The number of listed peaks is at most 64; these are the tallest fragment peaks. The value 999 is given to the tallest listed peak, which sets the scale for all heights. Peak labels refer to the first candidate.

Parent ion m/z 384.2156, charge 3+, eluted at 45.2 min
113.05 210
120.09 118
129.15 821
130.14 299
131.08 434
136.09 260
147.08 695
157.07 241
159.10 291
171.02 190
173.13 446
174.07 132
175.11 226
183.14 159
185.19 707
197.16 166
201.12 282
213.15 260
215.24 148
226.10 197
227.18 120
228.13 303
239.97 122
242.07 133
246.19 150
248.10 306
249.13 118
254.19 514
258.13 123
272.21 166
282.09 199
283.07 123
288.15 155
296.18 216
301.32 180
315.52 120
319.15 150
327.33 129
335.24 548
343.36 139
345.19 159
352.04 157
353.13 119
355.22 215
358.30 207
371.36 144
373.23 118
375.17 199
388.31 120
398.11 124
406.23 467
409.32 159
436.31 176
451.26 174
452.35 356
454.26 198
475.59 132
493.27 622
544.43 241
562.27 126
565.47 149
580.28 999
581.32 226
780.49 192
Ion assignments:
y1-H2O	129.15
a2	131.08
y1	147.08
b2	159.10
y2	248.10
b3-H2O	254.19
b3	272.21
y3	335.24
b8^2	373.23
y4	406.23
b10^2	452.35
b5-H2O	454.26
y5	493.27
y6	580.28
y6 M+1	581.32
y8	780.49
ID: GTLVTVSSASTK
Confidence: confident, 99%
Next best: -
Mods: none; Monoisotopic mass: 1149.6241 Da; Mass error: +0.7 ppm; Intensity explained: 43%; Bond coverage: 9 of 11; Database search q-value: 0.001; Taxon: Homo sapiens; Termini: one end was not made by the enzyme; Residues whose order the peaks leave open: G1-T2, T5-V6

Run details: Sample organism: Homo sapiens. Experimental condition: material: neuron-derived exosomes from blood plasma; clinical group: Parkinson disease; extract: L1CAM immunocapture, S-trap tryptic digest. The proteins had been digested by trypsin. Instrument used: Orbitrap Fusion. Fragmentation used: HCD. Fragments were measured at unit resolution, so match them within 0.5 m/z.